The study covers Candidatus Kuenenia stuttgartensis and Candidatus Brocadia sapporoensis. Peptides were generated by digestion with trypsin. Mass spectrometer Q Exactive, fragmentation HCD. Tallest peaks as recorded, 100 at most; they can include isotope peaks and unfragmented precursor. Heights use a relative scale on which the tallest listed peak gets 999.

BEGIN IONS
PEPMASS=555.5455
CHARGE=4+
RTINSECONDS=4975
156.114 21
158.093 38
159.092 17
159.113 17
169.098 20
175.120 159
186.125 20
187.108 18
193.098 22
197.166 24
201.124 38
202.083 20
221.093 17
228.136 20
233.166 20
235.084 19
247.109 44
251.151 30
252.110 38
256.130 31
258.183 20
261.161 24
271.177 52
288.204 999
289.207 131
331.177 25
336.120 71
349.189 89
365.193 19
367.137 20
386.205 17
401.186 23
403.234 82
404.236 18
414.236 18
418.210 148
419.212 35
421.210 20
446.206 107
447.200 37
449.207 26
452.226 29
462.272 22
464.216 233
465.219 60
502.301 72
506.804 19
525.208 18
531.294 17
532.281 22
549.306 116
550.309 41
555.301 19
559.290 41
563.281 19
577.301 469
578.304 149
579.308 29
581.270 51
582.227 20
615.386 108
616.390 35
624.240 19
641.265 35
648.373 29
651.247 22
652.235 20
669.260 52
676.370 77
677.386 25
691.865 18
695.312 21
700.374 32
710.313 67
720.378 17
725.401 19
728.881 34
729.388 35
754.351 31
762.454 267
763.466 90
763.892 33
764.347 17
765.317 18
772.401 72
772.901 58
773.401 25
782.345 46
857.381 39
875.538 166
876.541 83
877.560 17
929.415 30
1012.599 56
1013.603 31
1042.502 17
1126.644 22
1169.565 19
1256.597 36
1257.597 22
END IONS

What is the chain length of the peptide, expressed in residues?
Residues: 20.

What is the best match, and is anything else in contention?
  KGYDIVSGGTDNHLFLVDLR	confident

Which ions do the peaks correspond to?
mz,ion
288.204,y2
577.301,b5
762.454,y6
464.216,b4
875.538,y7
175.120,y1
578.304,b5 isotope
289.207,y2 isotope
549.306,a5
615.386,y5
446.206,b4-H2O
349.189,b3
876.541,y7 isotope
403.234,y3
676.370,b6
772.401,y14²⁺
502.301,y4
336.120,int(GYD)
465.219,b4 isotope
772.901,y14²⁺ isotope
1012.599,y8
271.177,y2-NH3
559.290,b5-H2O
550.309,a5 isotope
252.110,int(NH)
158.093,y1-NH3
616.390,y5 isotope
729.388,y13²⁺ isotope
728.881,y13²⁺
763.892,y14-NH3²⁺
700.374,y12²⁺
1013.603,y8 isotope
251.151,int(HL)
648.373,a6
579.308,b5 2nd isotope
449.207,int(GYDI)
773.401,y14²⁺ 2nd isotope
331.177,b3-H2O
261.161,int(LF)
193.098,int(GY-CO)
1126.644,y9
202.083,int(SGG)
367.137,int(DNH)
186.125,b2
233.166,int(LF-CO)
169.098,b2-NH3
506.804,y8²⁺
365.193,int(NHL)
187.108,int(VS)
404.236,y3 isotope
691.865,y12-NH3²⁺
221.093,int(GY)
720.378,y13-NH3²⁺
159.113,int(VS-CO)
386.205,y3-NH3